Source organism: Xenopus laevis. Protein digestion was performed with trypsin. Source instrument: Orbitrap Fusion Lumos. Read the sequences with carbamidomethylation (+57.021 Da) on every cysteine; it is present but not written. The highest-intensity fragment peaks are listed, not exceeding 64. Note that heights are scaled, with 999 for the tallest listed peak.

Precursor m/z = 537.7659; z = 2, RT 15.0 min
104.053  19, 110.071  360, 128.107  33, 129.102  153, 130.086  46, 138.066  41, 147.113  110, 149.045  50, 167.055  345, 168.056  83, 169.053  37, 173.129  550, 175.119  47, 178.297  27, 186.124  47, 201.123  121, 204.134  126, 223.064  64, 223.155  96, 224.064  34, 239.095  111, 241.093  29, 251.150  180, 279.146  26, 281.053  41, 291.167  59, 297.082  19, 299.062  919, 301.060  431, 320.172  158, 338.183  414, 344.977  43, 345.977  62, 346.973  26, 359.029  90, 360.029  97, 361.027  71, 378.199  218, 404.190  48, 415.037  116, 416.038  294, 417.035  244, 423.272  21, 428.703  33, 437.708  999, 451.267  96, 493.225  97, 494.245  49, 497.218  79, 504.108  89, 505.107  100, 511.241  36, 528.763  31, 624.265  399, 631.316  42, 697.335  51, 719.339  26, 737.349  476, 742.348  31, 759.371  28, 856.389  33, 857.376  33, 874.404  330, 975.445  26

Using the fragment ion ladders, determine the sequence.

Precursor: m/z 537.7659; charge: 2+; neutral mass: 1073.517 Da.

With water plus a proton (19.018) as the starting point, the y ladder from the C-terminus reads:
y1 147.113: +128.095 = K
y2 204.134: +57.021 = G
y3 291.167: +87.033 = S
y4 378.199: +87.032 = S
y5 493.225: +115.026 = D
y6 624.265: +131.040 = M
y7 737.349: +113.084 = L/I
y8 874.404: +137.055 = H
Mass difference, last y ion to MH+: 200.12 = a mass that would fit L/I + S, or T + V

b-ion ladder, read starting at the N-terminus, from a single proton (1.007):
b2 201.123: +200.116 = a mass that would fit L/I + S, or T + V
b3 338.183: +137.060 = H
b4 451.267: +113.084 = L/I
b6 697.335: +246.068 = a mass that would fit D + M

These singly charged ions give only part of the sequence: <gap 200.116>HLMDSSGK. Each L may be isoleucine.

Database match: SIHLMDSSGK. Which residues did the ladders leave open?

Gap 200.116 -> SI (200.116)
Peptide mass: 1073.518 Da (calculated).

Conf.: 99%
Fragment assignments: {"y8++": 437.708, "a2": 173.129, "y7": 737.349, "b3": 338.183, "y6": 624.265, "immonium H": 110.071, "y8": 874.404, "y4": 378.199, "int IH": 251.150, "b3-H2O": 320.172, "y1-H2O": 129.102, "y2": 204.134, "b2": 201.123, "y1": 147.113, "y5": 493.225, "int IH-CO": 223.155, "b4": 451.267, "int HLMD": 497.218, "y3": 291.167, "b6": 697.335, "y9++": 494.245, "y2-H2O": 186.124, "y1-NH3": 130.086, "y8-NH3": 857.376, "y8-H2O++": 428.703, "prec-H2O++": 528.763, "y7-H2O": 719.339, "a4": 423.272, "immonium M": 104.053}